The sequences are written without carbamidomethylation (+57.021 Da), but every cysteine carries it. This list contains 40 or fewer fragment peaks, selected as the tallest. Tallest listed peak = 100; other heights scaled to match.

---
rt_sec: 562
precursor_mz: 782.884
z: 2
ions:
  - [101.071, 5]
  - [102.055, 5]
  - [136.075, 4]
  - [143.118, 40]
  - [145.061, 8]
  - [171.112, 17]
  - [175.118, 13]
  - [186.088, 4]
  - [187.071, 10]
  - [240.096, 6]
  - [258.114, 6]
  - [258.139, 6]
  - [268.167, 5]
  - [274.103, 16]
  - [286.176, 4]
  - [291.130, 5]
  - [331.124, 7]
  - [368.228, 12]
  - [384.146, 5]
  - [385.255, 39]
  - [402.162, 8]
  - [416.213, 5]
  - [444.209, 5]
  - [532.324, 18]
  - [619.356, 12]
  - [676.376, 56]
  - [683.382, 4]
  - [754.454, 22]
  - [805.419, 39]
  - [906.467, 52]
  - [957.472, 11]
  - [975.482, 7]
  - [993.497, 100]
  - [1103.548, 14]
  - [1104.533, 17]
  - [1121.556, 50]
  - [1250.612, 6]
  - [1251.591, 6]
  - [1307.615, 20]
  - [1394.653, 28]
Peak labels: imm. Q 101.071; imm. E 102.055; a_2 143.118; internal SG 145.061; b_2 171.112; y_1 175.118; internal GE 187.071; internal SGE 274.103; y_3-NH3 368.228; y_3 385.255; internal SGEQ 402.162; a_5 416.213; b_5 444.209; y_4 532.324; y_5 619.356; y_6 676.376; y_7 805.419; y_8 906.467; y_9-H2O 975.482; y_9 993.497; y_10-H2O 1103.548; y_10-NH3 1104.533; y_10 1121.556; y_12 1307.615; y_13 1394.653
Candidate: GISGEQSTEGSFPLR
Estimated confidence: 0.99
PTMs: none
Intensity explained: 86%
Measured neutral mass: 1563.753 Da
Order not shown by the fragments: G1-I2, G4-E5, P13-L14

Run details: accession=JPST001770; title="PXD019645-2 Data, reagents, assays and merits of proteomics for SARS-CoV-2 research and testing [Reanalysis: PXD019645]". Digestion of the proteins employed trypsin. Instrument of acquisition: Orbitrap Fusion Lumos.